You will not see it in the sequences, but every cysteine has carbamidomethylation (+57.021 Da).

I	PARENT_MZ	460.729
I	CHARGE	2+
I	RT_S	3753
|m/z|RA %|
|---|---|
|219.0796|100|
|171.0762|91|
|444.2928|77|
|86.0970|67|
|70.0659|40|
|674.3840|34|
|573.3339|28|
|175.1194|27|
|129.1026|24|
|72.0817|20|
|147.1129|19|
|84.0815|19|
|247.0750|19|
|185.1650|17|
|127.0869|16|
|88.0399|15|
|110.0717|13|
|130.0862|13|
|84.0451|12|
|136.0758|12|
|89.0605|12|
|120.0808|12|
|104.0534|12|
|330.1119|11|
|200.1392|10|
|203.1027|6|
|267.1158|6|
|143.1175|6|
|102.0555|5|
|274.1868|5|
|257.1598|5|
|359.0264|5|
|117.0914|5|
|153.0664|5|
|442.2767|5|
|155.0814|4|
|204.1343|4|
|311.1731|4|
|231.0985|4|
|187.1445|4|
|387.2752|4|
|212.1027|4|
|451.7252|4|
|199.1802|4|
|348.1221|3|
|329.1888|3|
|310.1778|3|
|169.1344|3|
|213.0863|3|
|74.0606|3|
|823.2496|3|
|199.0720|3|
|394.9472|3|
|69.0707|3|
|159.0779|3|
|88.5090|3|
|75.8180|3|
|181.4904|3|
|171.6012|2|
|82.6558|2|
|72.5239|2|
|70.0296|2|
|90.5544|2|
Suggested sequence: DMTEGLVR
Posterior probability: 99%
Modifications: none | Chemical formula: C37H65N11O14S | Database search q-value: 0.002 | Taxon: Helicobacter pylori | Measured neutral mass: 919.443 Da | Stretches of unproven order: D1-M2
Matched peaks: Imm-V at 72.0817; Imm-T at 74.0606; Imm-E-H2O at 84.0451; Imm-L/I at 86.0970; a1 at 88.0399; Imm-E at 102.0555; Imm-M at 104.0534; y1 at 175.1194; int. TE-CO at 203.1027; int. TE-H2O at 213.0863; a2 at 219.0796; int. TE at 231.0985; b2 at 247.0750; y2-NH3 at 257.1598; y2 at 274.1868; b3-H2O at 330.1119; b3 at 348.1221; y3 at 387.2752; y4 at 444.2928; prec-H2O(2+) at 451.7252; y5 at 573.3339; y6 at 674.3840

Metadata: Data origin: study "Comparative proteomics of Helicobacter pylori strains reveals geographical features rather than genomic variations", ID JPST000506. Sample details: organism: Helicobacter pylori. The enzyme used for digestion was trypsin.